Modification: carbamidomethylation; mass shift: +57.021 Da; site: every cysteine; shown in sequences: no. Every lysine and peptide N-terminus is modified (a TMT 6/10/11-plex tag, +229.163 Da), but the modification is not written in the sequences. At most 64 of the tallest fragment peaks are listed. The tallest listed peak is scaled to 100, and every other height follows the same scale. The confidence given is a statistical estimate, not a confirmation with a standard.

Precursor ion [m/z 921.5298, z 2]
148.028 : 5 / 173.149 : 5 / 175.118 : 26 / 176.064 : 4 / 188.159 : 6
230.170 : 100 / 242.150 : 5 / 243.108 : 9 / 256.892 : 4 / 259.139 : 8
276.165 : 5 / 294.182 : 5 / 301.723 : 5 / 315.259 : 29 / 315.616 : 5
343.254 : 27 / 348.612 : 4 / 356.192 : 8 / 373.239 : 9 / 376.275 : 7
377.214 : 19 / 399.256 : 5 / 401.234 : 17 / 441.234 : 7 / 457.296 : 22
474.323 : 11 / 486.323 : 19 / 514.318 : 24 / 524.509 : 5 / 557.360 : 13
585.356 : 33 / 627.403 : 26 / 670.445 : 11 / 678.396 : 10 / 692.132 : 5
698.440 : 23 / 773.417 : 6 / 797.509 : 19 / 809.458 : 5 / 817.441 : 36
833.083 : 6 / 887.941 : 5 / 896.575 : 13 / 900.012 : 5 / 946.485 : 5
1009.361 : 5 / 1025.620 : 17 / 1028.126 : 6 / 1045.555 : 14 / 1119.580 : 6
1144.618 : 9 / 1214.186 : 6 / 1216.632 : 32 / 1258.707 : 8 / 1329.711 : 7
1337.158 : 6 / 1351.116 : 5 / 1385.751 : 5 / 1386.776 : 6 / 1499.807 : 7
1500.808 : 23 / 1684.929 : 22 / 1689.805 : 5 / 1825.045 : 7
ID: INQLVVEPTLQ[Deamidated]TTR
Est. probability: 95%
Calculated mass: 1841.0461 Da
Error: -0.6 ppm
Observed mass: 1841.045 Da
Peak identities: 175.118: y1 +R, 276.165: y2 +T, 377.214: y3 +T, 817.441: y7, 946.485: y8 +E, 1045.555: y9 +V, 1144.618: y10 +V, 1385.751: y12 +QL, 1499.807: y13 +N, 343.254: b1 +I, 457.296: b2 +N, 585.356: b3 +Q, 698.440: b4 +L, 797.509: b5 +V, 896.575: b6 +V, 1025.620: b7 +E, 259.139: y2-NH3, 315.259: a1, 557.360: a3, 670.445: a4, 242.150: int. QL, 243.108: int. NQ, 356.192: int. NQL, 441.234: int. EPTL, 230.170: cleaved tag

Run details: Proteolysis: trypsin. Acquisition instrument: Orbitrap Fusion Lumos.